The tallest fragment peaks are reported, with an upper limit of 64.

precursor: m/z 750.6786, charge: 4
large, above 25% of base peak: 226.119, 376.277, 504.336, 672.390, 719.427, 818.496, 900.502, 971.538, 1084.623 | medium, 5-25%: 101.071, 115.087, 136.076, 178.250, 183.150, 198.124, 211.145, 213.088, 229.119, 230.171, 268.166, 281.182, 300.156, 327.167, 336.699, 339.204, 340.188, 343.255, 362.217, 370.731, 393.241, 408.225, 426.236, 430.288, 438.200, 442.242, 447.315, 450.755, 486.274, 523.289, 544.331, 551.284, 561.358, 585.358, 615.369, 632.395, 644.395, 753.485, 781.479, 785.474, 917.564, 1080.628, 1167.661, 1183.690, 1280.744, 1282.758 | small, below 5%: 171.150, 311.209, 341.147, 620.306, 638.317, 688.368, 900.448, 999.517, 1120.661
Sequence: [+229.1629]-LSNQIDAIVVPDPQISYVVSQGAK[+229.1629]
Confidence: 99%
Next best: none found
PTMs: a TMT 6/10/11-plex tag on the N-terminus and a TMT 6/10/11-plex tag on K24
Calculated monoisotopic mass: 2998.6745 Da
Explained intensity: 76%
Bonds covered: 20 of 23
From protein: NMT1/THI5 like domain protein (Dhaf_2659, B8FW73)
Location: 188-211
Species: Desulfitobacterium hafniense
Measured neutral mass: 2998.685 Da
Peptide ends: one end was not made by the enzyme
Order not fixed by the main ion series: P11-Q14
Peak assignments: imm Q 101.07; imm Y 136.08; int. PQ-CO 198.12; int. PD 213.09; int. PQ 226.12; int. ID 229.12; tag ion 230.17; int. IDA 300.16; int. PQI 339.20; int. DPQ 341.15; b1 343.26; y1 376.28; int. PQIS 426.24; b2 430.29; int. PDPQ 438.20; y2 447.32; y3 504.34; b3 544.33; int. PDPQI 551.28; y4-NH3 615.37; y4 632.40; int. PDPQIS 638.32; a4 644.40; b4 672.39; int. PQISYV 688.37; y5 719.43; b5 785.47; y6 818.50; b6 900.50; y7 917.56; b7 971.54; y8 1080.63; b8 1084.62; y9 1167.66; b9 1183.69; y10 1280.74; b10 1282.76

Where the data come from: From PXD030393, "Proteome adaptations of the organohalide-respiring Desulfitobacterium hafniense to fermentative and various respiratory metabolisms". The analysed material came from Desulfitobacterium hafniense DCB-2. Protein cleavage by trypsin. Spectra were recorded on Orbitrap Fusion Lumos using HCD fragmentation.